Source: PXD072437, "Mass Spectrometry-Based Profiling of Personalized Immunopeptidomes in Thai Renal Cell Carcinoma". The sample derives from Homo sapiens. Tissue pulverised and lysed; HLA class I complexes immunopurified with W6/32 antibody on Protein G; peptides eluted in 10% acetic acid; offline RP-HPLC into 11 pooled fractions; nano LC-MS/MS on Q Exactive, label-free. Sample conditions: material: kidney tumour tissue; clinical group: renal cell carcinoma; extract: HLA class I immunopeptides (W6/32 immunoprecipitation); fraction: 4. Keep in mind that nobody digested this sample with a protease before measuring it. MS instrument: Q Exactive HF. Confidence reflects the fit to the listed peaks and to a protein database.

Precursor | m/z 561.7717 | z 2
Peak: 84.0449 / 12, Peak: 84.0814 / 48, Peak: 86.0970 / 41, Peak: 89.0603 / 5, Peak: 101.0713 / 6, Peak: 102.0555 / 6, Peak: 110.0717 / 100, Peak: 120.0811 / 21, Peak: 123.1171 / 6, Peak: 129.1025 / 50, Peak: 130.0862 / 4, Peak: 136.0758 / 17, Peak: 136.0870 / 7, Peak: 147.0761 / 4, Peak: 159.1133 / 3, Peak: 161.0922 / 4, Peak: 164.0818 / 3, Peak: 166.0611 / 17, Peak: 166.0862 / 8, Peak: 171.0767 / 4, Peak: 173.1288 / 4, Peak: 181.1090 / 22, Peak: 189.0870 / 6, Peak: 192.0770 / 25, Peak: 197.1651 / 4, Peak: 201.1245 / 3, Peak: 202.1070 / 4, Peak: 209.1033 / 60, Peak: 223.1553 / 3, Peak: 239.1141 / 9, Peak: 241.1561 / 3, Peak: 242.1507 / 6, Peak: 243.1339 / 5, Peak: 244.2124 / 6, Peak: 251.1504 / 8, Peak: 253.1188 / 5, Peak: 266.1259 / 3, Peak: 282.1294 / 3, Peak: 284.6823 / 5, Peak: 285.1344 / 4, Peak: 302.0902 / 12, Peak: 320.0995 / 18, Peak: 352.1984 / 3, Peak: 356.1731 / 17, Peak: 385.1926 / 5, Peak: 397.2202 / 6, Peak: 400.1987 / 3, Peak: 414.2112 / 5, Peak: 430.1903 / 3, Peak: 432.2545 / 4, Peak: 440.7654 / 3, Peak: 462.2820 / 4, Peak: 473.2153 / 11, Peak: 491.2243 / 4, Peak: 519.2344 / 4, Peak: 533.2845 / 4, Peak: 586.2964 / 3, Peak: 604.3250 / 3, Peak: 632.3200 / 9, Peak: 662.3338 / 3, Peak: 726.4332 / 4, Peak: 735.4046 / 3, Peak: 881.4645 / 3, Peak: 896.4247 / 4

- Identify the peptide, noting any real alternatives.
  AHFYLHTSF
Certainty: 99%

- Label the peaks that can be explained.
  86.0970  imm. L/I
110.0717  imm. H
120.0811  imm. F
136.0758  imm. Y
161.0922  int TS-CO
166.0862  y1
171.0767  int TS-H2O
181.1090  a2
189.0870  int TS
209.1033  b2
223.1553  int LH-CO
239.1141  int HT
251.1504  int LH
253.1188  y2
285.1344  int HF
352.1984  int LHT
356.1731  b3
385.1926  b6++
414.2112  int YLH
473.2153  y4-H2O
491.2243  y4
519.2344  b4
586.2964  y5-H2O
604.3250  a5
632.3200  b5
896.4247  y7-H2O

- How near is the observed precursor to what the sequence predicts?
  Since the calculated m/z is 561.7720, the error works out to -0.5 ppm.

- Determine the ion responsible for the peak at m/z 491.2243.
  The annotation at m/z 491.2243 is y4, which stands for the last 4 residues (HTSF), charge 1+.